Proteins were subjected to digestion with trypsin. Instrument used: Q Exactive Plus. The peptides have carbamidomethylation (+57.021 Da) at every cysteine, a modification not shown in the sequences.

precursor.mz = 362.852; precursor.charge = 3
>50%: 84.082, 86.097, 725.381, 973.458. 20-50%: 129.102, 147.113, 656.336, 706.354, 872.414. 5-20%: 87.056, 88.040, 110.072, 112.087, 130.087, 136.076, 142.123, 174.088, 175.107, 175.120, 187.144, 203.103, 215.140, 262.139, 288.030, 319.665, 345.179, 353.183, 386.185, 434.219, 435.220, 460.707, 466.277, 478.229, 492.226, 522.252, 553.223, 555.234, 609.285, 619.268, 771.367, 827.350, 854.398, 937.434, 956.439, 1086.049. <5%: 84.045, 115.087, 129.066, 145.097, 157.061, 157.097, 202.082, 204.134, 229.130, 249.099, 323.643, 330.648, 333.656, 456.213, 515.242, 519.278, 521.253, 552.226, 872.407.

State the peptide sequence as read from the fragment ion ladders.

Precursor record: m/z 362.852 | charge 3+ | neutral mass 1085.534 Da.

y ladder, read from the C-terminal end, beginning with water plus a proton (19.018):
y1 147.113: +128.095 = K
y2 262.139: +115.026 = D
y4 519.278: +257.139 = possibly E + K, or R + T
y5 656.336: +137.058 = H
y6 771.367: +115.031 = D
y7 872.414: +101.047 = T
y8 973.458: +101.044 = T
From the end of the y ladder to the whole peptide (MH+): 113.08 = L/I

The steps fix LTTDH[gap 257.139]DK, where a mass stands for residues that they leave open. Each L may be isoleucine.

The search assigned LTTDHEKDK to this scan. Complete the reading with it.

257.139: EK, 257.138 by calculation
Its calculated mass is 1085.535 Da, and the precursor gives 1085.534.

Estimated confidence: 0.99
Peak identities: 86.097 is imm. L/I, 84.082 is imm. K-NH3, 973.458 is y8, 872.414 is y7, 129.102 is y1-H2O, 147.113 is y1, 656.336 is y5, 130.087 is y1-NH3, 854.398 is y7-H2O, 478.229 is y8-H2O^2, 187.144 is a2, 771.367 is y6, 110.072 is imm. H, 386.185 is y6^2, 88.040 is imm. D, 956.439 is y8-NH3, 262.139 is y2, 175.107 is int. TT-CO, 215.140 is b2, 203.103 is int. TT, 319.665 is y5-H2O^2, 84.045 is imm. E-H2O, 519.278 is y4